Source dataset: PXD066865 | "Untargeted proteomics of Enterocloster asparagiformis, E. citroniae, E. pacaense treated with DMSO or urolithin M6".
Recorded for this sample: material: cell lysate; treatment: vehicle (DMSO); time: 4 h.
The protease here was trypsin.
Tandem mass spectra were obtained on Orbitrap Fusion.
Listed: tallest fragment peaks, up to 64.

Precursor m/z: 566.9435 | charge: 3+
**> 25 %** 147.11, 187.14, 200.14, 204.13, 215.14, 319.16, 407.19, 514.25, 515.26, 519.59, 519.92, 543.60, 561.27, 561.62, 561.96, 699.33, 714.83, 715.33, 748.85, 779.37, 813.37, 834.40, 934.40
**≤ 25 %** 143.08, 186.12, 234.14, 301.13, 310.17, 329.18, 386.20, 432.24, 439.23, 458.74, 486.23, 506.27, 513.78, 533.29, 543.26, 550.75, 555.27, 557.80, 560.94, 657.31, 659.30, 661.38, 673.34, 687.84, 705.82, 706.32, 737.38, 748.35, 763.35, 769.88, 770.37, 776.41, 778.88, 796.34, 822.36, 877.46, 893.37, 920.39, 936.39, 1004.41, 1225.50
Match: AAKDGESYTDKTIN[+0.9840]GK
How sure: 99%
Calculated monoisotopic mass: 1697.8108 Da
Backbone bonds with an ion: 13 of 15
Protein match: Cell wall-binding repeat protein (CLOSTASPAR_06705, C0DBP8)
Residues: 178-193
Residues the ladder does not order: G5-S7
Explained peaks: 147.11: y1 +K | 204.13: y2 +G | 319.16: y3 +N[+0.9840] | 432.24: y4 +I | 533.29: y5 +T | 661.38: y6 +K | 776.41: y7 +D | 877.46: y8 +T | 439.23: y8^2 | 657.31: y12^2 | 714.83: y13^2 +D | 778.88: y14^2 +K | 519.59: y14^3 | 543.26: y15^3 +A | 143.08: b2 +AA | 386.20: b4 +KD | 659.30: b7 +GES | 822.36: b8 +Y | 748.35: b14^2 | 186.12: y2-18 | 555.27: y10-18^2 | 705.82: y13-18^2 | 706.32: y13-17^2 | 560.94: p-18^3 | 561.27: p-17^3 | 519.92: y14^3 13C | 543.60: y15^3 13C | 715.33: y13^2 13C | 748.85: b14^2 13C